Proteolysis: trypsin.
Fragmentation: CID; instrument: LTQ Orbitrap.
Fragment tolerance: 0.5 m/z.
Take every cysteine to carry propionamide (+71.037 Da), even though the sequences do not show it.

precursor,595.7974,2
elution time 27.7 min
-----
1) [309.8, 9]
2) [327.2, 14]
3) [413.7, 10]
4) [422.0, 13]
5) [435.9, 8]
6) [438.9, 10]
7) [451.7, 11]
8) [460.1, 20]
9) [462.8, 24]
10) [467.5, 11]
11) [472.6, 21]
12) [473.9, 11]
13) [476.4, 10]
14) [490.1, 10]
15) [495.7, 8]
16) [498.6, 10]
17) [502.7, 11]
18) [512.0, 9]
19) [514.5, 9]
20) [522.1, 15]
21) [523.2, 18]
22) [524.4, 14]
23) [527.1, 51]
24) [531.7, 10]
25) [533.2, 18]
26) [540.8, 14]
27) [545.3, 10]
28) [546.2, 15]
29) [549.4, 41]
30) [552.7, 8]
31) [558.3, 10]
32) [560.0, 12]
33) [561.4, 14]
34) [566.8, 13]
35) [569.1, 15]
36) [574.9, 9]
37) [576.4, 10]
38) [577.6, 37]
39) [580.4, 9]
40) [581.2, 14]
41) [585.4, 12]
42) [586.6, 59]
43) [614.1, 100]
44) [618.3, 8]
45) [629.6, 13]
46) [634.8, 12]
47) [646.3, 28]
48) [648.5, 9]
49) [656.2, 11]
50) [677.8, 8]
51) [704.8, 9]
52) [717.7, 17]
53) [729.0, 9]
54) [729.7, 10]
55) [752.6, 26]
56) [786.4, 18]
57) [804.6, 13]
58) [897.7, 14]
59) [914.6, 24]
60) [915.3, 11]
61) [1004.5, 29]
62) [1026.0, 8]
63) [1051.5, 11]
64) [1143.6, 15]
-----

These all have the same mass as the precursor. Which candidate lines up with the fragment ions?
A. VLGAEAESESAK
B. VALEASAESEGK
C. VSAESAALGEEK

C fits best. How many b and y ions does each candidate match? 3 for A, 3 for B and 13 for C.

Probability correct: 0.99
Ions assigned: y6 at 646.3 | y8 at 804.6 | y9++ at 467.5 | y10 at 1004.5 | b6 at 545.3 | b9 at 786.4 | precursor-H2O++ at 586.6